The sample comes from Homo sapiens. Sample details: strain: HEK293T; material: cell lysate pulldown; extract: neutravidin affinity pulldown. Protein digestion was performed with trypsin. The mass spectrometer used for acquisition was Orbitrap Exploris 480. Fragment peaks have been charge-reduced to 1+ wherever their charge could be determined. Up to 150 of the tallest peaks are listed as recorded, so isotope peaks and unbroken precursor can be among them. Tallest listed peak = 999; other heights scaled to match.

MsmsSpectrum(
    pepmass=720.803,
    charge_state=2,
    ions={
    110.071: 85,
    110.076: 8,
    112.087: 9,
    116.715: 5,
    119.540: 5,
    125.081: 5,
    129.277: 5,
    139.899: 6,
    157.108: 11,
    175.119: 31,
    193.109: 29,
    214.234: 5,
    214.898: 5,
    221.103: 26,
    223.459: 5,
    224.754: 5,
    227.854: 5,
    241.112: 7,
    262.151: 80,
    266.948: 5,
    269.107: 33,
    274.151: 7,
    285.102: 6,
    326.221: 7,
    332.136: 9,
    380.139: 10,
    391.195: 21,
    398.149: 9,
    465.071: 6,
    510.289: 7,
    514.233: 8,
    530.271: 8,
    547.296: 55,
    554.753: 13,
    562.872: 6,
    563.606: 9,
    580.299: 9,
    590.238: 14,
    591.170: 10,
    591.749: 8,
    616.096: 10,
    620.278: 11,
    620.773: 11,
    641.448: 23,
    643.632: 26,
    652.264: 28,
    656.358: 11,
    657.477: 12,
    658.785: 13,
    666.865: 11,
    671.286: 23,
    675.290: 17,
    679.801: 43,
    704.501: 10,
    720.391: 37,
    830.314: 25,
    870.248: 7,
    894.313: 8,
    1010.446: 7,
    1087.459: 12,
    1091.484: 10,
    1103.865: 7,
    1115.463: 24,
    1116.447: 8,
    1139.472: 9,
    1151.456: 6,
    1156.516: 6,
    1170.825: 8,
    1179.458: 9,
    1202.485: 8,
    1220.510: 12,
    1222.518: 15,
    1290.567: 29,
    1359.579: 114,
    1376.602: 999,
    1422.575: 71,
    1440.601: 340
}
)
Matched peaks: [(175.119, "y1 +R"), (262.151, "y2 +S"), (391.195, "y3 +E"), (547.296, "y4 +R"), (269.107, "b2 +HM"), (398.149, "b3 +E"), (894.313, "b7"), (1179.458, "b9 +RE"), (590.238, "b9(2+)"), (157.108, "y1-18"), (530.271, "y4-17"), (380.139, "b3-18"), (830.314, "b7-64"), (1115.463, "b9-64"), (1202.485, "b10-64"), (241.112, "a2"), (1151.456, "a9"), (1440.601, "p"), (110.071, "immonium H"), (112.087, "immonium R-17")]
Peptide call: HMEM(+15.99)YADRESR
Confidence: 0.95
Modified residues: oxidation on M4
Theoretical neutral mass: 1439.5922 Da
Bond coverage: 6 of 10
From protein: Acetyl-CoA carboxylase 1 (ACACA, Q13085)
Residues: 2104-2114
Species: Homo sapiens
Neutral mass: 1439.591 Da
Residues the ladder does not order: H1-M2, M4-D7